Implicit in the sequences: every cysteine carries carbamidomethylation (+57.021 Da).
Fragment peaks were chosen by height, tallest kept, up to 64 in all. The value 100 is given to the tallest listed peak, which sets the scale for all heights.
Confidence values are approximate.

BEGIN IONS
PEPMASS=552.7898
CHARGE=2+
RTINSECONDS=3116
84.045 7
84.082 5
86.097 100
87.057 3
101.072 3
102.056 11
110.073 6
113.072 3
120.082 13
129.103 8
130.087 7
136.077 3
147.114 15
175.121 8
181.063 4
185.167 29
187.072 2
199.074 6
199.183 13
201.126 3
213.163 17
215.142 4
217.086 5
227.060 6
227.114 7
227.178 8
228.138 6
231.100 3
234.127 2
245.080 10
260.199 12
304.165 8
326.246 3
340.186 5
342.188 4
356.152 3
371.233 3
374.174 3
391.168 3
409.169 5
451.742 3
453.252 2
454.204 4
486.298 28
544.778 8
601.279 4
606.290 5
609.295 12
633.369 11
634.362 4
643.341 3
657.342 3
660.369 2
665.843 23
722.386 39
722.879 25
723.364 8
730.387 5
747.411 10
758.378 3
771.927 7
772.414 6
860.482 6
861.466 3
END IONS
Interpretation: EDLNFPEIK (99%)
Modified residues: none; Monoisotopic mass: 1103.5499 Da; Error: +13.7 ppm; Backbone bonds with an ion: 6 of 8; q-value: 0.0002; Protein's organism: Homo sapiens; Peptide ends: one end was not made by the enzyme
Peak identities: 84.045 is imm E-H2O, 84.082 is imm K-NH3, 86.097 is imm L/I, 87.057 is imm N, 102.056 is a1+, 120.082 is imm F, 129.103 is y1-H2O+, 130.087 is y1-NH3+, 147.114 is y1+, 217.086 is a2+, 228.138 is int. LN, 245.080 is b2+, 260.199 is y2+, 371.233 is y3-H2O+, 374.174 is int. FPE, 486.298 is y4+, 633.369 is y5+, 730.387 is y6-NH3+, 747.411 is y6+

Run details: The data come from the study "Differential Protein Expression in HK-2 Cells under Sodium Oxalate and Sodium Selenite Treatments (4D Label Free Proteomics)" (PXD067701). Sampled organism(s): Homo sapiens. Experimental condition: strain: HK-2; material: cells. Protease for the digest: trypsin. The fragmentation method was HCD, and the measurements were made on Q Exactive.